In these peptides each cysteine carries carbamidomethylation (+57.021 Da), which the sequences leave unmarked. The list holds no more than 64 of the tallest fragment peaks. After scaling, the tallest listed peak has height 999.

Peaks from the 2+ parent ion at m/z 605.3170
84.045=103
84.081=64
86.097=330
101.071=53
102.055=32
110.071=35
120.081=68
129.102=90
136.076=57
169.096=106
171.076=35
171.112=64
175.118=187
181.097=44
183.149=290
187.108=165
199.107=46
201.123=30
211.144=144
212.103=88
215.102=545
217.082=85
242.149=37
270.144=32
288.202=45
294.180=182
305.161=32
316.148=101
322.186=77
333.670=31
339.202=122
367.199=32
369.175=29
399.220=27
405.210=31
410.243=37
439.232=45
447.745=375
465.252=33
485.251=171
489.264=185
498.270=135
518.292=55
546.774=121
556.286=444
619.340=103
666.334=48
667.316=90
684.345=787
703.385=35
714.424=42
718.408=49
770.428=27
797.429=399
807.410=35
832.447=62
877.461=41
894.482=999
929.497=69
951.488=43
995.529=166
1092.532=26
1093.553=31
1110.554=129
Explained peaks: 175.12 (y1+ +R), 322.19 (y2+ +F), 485.25 (y3+ +Y), 556.29 (y4+ +A), 684.35 (y5+ +Q), 797.43 (y6+ +L), 399.22 (y6++), 894.48 (y7+ +P), 447.75 (y7++), 995.53 (y8+ +T), 498.27 (y8++), 1110.55 (y9+ +D), 215.10 (b2+ +VD), 316.15 (b3+ +T), 305.16 (y2-NH3+), 667.32 (y5-NH3+), 877.46 (y7-NH3+), 439.23 (y7-NH3++), 489.26 (y8-H2O++), 546.77 (y9-H2O++), 187.11 (a2+), 171.11 (internal-TP-CO), 181.10 (internal-TP-H2O), 183.15 (internal-PL-CO), 199.11 (internal-TP), 211.14 (internal-PL), 217.08 (internal-DT), 242.15 (internal-LQ), 339.20 (internal-PLQ), 84.05 (immonium Q-NH3), 86.10 (immonium L/I), 101.07 (immonium Q), 120.08 (immonium F), 136.08 (immonium Y)
Top candidate: VDTPLQAYFR [99%]
Formula: C56H84N14O16 | Monoisotopic mass: 1208.6190 Da | Bond coverage: 9 of 9 | Organism: Bacillus atrophaeus | Order not fixed by the main ion series: none
Likely co-fragmented peptide: MIKIDIPAPNVTITER (3+), giving 405.21 (y3+), 518.29 (y4+), 619.34 (y5+), 714.42 (b6+), 718.41 (y6+), 832.45 (y7+), 929.50 (y8+)

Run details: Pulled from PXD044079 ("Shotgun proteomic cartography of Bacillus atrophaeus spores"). Species: Bacillus atrophaeus ATCC 9372. The proteins were cleaved with trypsin. The instrument used was Q Exactive HF.